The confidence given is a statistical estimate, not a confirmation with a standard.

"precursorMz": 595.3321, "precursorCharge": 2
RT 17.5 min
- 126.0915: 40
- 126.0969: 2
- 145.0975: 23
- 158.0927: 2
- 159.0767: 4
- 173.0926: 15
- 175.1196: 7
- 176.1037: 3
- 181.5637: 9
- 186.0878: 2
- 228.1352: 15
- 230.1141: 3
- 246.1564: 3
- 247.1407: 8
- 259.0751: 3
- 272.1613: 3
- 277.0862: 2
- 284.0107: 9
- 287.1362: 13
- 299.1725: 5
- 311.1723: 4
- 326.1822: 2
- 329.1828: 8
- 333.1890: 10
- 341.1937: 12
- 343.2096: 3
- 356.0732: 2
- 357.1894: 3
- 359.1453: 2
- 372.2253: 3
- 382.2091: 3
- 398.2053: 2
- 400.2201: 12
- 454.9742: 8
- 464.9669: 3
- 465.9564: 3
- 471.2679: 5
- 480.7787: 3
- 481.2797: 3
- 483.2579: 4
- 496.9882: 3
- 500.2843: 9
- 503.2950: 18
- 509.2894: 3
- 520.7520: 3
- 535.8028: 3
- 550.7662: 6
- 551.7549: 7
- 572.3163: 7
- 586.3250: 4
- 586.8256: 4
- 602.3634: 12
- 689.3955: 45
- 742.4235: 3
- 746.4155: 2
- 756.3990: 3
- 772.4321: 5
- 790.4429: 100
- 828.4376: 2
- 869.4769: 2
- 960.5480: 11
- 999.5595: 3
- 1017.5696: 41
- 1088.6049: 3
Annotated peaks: {"126.0915": "imm(K(ac)-NH3)", "145.0975": "a2", "158.0927": "y1-NH3", "159.0767": "int(SA)", "173.0926": "b2", "175.1196": "y1", "228.1352": "int(GK(ac))", "230.1141": "b3", "246.1564": "y2", "272.1613": "int(K(ac)T)", "299.1725": "int(AGK(ac))", "311.1723": "int(GK(ac)T-H2O)", "329.1828": "int(GK(ac)T)", "333.1890": "y3", "372.2253": "a4", "382.2091": "b4-H2O", "400.2201": "b4", "480.7787": "y8 2+", "481.2797": "y8 2+ M+1", "483.2579": "b5-H2O", "500.2843": "y9-H2O 2+", "503.2950": "y4", "509.2894": "y9 2+", "535.8028": "y10-H2O 2+", "586.3250": "prec-H2O 2+", "586.8256": "prec-H2O 2+ M+1", "602.3634": "y5", "689.3955": "y6", "772.4321": "y7-H2O", "790.4429": "y7", "960.5480": "y8", "999.5595": "y9-H2O", "1017.5696": "y9", "1088.6049": "y10"}
Interpretation: TAGK(ac)TSVK(ac)SAR
Probability: 90%
Runners-up: n/a
Modifications: acetylation on K4 and acetylation on K8; Chemical formula: C49H88N16O18; Calculated monoisotopic mass: 1188.6463 Da; Precursor error: +2.9 ppm; Backbone bonds with an ion: 10 of 10; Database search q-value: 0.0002; Observed mass: 1188.650 Da; Order not fixed by the main ion series: none

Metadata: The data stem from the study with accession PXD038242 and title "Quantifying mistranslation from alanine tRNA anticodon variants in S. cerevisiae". This one is from Saccharomyces cerevisiae. Sample details: material: cells; medium: medium lacking leucine and uracil. The peptides result from digestion with trypsin. Data were collected with HCD fragmentation on Orbitrap Eclipse.